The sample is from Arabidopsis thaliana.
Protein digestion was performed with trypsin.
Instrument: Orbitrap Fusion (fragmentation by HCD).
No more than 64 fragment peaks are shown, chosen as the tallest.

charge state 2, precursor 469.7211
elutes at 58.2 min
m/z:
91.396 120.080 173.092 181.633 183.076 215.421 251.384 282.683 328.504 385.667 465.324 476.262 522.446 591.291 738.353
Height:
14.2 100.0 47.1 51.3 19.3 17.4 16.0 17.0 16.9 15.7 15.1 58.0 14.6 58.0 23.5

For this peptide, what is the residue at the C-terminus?
The residue is glycine (G).

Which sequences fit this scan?
EAFDFRPG
Confidence in the match: very high, 99%

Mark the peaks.
120.080 is Imm-F, 173.092 is y2, 183.076 is b2-H2O, 476.262 is y4, 591.291 is y5, 738.353 is y6

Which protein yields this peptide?
S-adenosylmethionine synthase 3 (METK3, Q9SJL8), residues 339 to 346.

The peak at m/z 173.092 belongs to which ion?
mz=173.092; ion=y2; description=the last 2 residues (PG), charge 1+

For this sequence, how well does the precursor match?
The mass error is -1.8 ppm, as the calculated m/z is 469.7220.